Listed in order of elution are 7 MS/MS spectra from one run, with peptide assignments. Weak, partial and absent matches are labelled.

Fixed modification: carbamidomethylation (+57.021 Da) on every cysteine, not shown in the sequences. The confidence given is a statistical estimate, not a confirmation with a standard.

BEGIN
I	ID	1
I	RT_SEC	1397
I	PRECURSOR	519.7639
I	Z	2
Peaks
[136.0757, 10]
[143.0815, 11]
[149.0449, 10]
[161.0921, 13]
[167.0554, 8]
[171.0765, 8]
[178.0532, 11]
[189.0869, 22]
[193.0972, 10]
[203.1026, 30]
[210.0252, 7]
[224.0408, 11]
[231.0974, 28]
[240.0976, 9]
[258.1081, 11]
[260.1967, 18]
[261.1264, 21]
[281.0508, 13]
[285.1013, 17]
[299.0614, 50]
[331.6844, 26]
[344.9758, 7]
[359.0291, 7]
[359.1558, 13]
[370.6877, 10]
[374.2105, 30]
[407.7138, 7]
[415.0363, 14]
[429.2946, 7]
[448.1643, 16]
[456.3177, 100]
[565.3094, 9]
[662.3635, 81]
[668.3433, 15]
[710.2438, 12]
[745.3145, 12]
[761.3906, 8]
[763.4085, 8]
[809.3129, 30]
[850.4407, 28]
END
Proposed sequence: STSTPGVYAR
Confidence: 90%
Alternative assignments: none found
Modified residues: none
Monoisotopic mass: 1037.5142 Da
Explained intensity: 30%
Bonds covered: 4 of 9
Source protein: Chymotrypsinogen A (P00766)
Organism: Bos taurus
Assigned peaks: 136.0757 [immonium Y] | 161.0921 [a2] | 171.0765 [b2-H2O] | 189.0869 [b2] | 258.1081 [b3-H2O] | 331.6844 [y6 2+] | 359.1558 [b4-H2O] | 565.3094 [y5] | 662.3635 [y6] | 763.4085 [y7] | 850.4407 [y8]

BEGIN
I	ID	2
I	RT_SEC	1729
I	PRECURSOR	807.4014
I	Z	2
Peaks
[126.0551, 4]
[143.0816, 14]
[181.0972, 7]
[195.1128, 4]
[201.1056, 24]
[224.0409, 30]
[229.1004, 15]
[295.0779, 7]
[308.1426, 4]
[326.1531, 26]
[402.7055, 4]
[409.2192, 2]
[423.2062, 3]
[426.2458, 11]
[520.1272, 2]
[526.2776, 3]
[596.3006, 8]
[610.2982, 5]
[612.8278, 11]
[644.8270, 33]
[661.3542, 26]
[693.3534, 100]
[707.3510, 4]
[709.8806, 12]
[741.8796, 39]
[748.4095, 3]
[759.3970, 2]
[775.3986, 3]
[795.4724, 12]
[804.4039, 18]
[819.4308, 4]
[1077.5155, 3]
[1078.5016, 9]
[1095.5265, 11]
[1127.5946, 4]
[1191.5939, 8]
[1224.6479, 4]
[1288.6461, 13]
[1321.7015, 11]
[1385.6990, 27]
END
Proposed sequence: MPPPPAAM[Oxidation]GPPGAPPGR
Confidence: 90%
Alternative assignments: none found
Modified residues: oxidation on M8
Monoisotopic mass: 1612.7854 Da
Explained intensity: 77%
Bonds covered: 6 of 16
Source protein: Segment polarity protein dishevelled homolog DVL-3 (DVL3, Q92997)
Organism: Homo sapiens
Assigned peaks: 143.0816 [internal-AA] | 195.1128 [internal-PP] | 201.1056 [a2] | 229.1004 [b2] | 308.1426 [b3-H2O] | 326.1531 [b3] | 409.2192 [y4-NH3] | 423.2062 [b4] | 426.2458 [y4] | 596.3006 [y13 2+] | 612.8278 [y14-CH4SO 2+] | 644.8270 [y14 2+] | 661.3542 [y15-CH4SO 2+] | 693.3534 [y15 2+] | 709.8806 [y16-CH4SO 2+] | 741.8796 [y16 2+] | 748.4095 [y8] | 775.3986 [precursor-CH4SO 2+] | 1077.5155 [y12-NH3] | 1127.5946 [y13-CH4SO] | 1191.5939 [y13] | 1224.6479 [y14-CH4SO] | 1288.6461 [y14] | 1321.7015 [y15-CH4SO] | 1385.6990 [y15]

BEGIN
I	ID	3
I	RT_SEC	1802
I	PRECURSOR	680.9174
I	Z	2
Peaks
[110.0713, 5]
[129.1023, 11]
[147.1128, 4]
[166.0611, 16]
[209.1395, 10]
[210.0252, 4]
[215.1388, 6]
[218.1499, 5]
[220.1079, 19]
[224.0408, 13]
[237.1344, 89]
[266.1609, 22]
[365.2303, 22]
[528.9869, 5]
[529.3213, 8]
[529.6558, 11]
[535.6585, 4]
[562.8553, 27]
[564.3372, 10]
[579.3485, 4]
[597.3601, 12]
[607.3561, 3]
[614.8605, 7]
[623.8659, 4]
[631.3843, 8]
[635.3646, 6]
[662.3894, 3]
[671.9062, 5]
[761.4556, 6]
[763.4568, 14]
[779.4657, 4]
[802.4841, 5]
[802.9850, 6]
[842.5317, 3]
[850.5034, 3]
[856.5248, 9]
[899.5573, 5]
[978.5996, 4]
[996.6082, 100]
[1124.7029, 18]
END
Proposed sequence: VHKPGPITLTVAK
Confidence: 99%
Alternative assignments: none found
Modified residues: none
Monoisotopic mass: 1359.8238 Da
Explained intensity: 66%
Bonds covered: 7 of 12
Source protein: Segment polarity protein dishevelled homolog DVL-3 (DVL3, Q92997)
Organism: Homo sapiens
Assigned peaks: 110.0713 [immonium H] | 129.1023 [y1-H2O] | 147.1128 [y1] | 209.1395 [a2] | 215.1388 [internal-IT] | 218.1499 [y2] | 237.1344 [b2] | 266.1609 [internal-HK] | 365.2303 [b3] | 562.8553 [y11 2+] | 579.3485 [internal-PGPITL] | 631.3843 [y12 2+] | 842.5317 [y8] | 899.5573 [y9] | 978.5996 [y10-H2O] | 996.6082 [y10] | 1124.7029 [y11]

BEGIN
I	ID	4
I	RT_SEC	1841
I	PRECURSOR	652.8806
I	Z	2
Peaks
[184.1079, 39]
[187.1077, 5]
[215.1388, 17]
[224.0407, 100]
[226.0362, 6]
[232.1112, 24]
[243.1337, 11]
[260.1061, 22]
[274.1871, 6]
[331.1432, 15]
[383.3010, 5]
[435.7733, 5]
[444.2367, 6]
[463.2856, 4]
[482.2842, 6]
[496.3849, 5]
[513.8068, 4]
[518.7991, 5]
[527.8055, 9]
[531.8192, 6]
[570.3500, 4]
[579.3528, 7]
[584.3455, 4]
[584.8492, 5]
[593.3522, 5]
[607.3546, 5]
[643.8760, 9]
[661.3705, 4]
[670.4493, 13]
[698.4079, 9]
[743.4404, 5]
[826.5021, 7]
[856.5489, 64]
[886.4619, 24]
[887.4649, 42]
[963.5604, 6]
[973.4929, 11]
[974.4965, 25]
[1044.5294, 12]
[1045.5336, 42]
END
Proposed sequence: EIVHKPGPITLT
Confidence: 80%
Alternative assignments: something else (20%)
Assigned peaks: 215.1388 [a2] | 243.1337 [b2] | 482.2842 [y9 2+] | 527.8055 [b10-H2O 2+] | 531.8192 [y10 2+] | 579.3528 [y11-H2O 2+] | 584.3455 [b11-H2O 2+] | 584.8492 [b11-H2O 2+ isotope] | 593.3522 [b11 2+] | 607.3546 [b5] | 643.8760 [precursor-H2O 2+] | 698.4079 [y7] | 826.5021 [y8] | 963.5604 [y9]

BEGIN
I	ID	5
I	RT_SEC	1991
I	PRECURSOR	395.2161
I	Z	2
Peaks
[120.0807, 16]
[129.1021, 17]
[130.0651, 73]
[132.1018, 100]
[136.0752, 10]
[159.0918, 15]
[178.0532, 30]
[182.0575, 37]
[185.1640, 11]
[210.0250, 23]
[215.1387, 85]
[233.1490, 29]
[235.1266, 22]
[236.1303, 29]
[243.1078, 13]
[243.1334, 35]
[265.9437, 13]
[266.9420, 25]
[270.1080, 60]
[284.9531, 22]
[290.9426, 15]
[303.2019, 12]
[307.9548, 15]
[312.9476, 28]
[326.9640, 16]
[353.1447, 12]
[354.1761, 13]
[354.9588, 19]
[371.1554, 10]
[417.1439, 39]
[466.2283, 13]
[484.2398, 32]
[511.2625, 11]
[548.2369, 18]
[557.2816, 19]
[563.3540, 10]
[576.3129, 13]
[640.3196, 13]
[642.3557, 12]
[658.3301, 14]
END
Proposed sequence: no reliable match

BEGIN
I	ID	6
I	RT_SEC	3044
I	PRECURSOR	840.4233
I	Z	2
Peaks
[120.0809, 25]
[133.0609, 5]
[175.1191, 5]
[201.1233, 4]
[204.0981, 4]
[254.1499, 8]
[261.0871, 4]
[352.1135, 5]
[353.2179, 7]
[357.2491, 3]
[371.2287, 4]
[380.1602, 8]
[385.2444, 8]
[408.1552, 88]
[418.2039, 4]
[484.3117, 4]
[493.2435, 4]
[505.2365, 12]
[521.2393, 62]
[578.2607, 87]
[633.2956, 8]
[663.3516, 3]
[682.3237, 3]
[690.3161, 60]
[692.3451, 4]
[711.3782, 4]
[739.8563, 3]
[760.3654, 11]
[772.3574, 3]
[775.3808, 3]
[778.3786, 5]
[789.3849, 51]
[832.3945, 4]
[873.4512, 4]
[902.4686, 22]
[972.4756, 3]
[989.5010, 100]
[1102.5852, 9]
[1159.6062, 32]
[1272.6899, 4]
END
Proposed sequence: YN[Ammonia-loss]FLGISIVGQSNER
Confidence: 70%
Alternative assignments: something else (30%)
Assigned peaks: 120.0809 [immonium F] | 175.1191 [y1] | 201.1233 [internal-IS] | 261.0871 [b2] | 371.2287 [internal-LGIS] | 380.1602 [a3] | 408.1552 [b3] | 418.2039 [y3] | 493.2435 [a4] | 505.2365 [y4] | 521.2393 [b4] | 578.2607 [b5] | 633.2956 [y5] | 690.3161 [y6] | 760.3654 [b7-H2O] | 772.3574 [y7-NH3] | 778.3786 [b7] | 789.3849 [y7] | 873.4512 [b8-H2O] | 902.4686 [y8] | 972.4756 [y9-NH3] | 989.5010 [y9] | 1102.5852 [y10] | 1159.6062 [y11] | 1272.6899 [y12]

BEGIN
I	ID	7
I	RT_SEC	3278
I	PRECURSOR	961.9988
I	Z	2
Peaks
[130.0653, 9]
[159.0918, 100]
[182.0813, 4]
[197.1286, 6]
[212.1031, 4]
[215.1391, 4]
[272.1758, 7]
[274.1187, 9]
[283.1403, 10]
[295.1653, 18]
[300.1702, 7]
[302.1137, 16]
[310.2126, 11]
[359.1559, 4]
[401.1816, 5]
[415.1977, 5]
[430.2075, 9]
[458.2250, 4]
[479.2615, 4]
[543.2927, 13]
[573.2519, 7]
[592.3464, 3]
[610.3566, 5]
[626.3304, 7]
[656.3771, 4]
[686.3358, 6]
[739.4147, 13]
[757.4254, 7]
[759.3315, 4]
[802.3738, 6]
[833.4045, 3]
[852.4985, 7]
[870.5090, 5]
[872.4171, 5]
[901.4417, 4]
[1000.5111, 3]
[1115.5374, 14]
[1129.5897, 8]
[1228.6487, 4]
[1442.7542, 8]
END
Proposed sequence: ITIPNAFIGSDVVDWLY
Confidence: 50%
Alternative assignments: ITIPNAFLGSDVVDWLY (50%)
Assigned peaks, assuming the first: 159.0918 [immonium W] | 182.0813 [y1] | 197.1286 [b2-H2O] | 212.1031 [internal-PN] | 215.1391 [b2] | 272.1758 [internal-WL-CO] | 274.1187 [internal-DW-CO] | 283.1403 [internal-PNA] | 295.1653 [y2] | 300.1702 [internal-WL] | 302.1137 [internal-DW] | 310.2126 [b3-H2O] | 359.1559 [internal-GSDV] | 401.1816 [internal-VDW] | 415.1977 [internal-DWL] | 430.2075 [internal-PNAF] | 543.2927 [internal-PNAFI] | 592.3464 [b6-H2O] | 610.3566 [b6] | 739.4147 [b7-H2O] | 757.4254 [b7] | 852.4985 [b8-H2O] | 870.5090 [b8] | 1129.5897 [b11] | 1228.6487 [b12] | 1442.7542 [b14]

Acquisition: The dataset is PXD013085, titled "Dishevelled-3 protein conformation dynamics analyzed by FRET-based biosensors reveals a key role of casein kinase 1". The sample material stems from Homo sapiens. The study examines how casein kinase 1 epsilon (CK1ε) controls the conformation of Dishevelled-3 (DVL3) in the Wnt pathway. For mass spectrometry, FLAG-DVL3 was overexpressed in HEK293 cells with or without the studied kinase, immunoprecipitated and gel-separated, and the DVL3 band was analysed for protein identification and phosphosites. The sample: strain: HEK293; material: immunoprecipitated FLAG-DVL3 gel band from cells; genotype: FLAG-DVL3 overexpression; extract: in-gel trypsin/chymotrypsin digest, unenriched; method: nanoLC-MS/MS DDA HCD, 65 min gradient. The proteins underwent trypsin digestion. The technique used to fragment the peptides was HCD.